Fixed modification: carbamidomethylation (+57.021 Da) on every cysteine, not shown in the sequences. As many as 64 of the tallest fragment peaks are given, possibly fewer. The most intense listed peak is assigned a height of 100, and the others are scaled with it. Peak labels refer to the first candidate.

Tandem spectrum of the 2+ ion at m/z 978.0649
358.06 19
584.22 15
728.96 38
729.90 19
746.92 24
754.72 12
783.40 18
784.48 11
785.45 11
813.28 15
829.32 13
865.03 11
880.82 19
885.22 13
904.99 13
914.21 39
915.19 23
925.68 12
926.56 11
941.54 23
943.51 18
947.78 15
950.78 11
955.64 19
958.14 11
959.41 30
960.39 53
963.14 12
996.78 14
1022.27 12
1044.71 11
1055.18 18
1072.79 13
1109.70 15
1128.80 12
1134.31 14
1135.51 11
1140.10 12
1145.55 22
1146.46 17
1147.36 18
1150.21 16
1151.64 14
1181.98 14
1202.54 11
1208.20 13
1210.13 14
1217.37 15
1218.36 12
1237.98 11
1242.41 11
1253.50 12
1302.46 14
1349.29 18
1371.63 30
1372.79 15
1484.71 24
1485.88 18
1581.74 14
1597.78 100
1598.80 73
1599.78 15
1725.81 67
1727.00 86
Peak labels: 358.06 is y(3)+, 584.22 is y(5)+, 829.32 is b(7)-NH3+, 865.03 is y(15)++, 959.41 is b(8)+, 1109.70 is y(10)+, 1371.63 is b(12)+, 1372.79 is b(12)+ M+1, 1484.71 is b(13)+, 1597.78 is b(14)+, 1598.80 is b(14)+ M+1, 1725.81 is b(15)+, 1727.00 is b(15)+ M+1
Potential peptides:
- LLNEYNVILEGILLKPN: 0.99
Modified residues: none
Chemical formula: C91H151N21O26
Calculated mass: 1954.1139 Da
Error: +0.7 ppm
Intensity explained: 37%
Source protein: Fructose-bisphosphate aldolase (KP509_21G074600, A0A8T2SEK4)
Neutral mass: 1954.115 Da
Cleavage: one end was not made by the enzyme
Residues the ladder does not order: N3-V7, L9-I12, P16-N17

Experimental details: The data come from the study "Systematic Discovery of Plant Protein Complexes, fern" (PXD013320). The sample was prepared from Ceratopteris richardii. The sample: run type: fraction series; material: frond extract; extract: native extract, size exclusion chromatography. Enzyme: trypsin. Run on Orbitrap Fusion. Fragment m/z values are accurate only to about 0.5.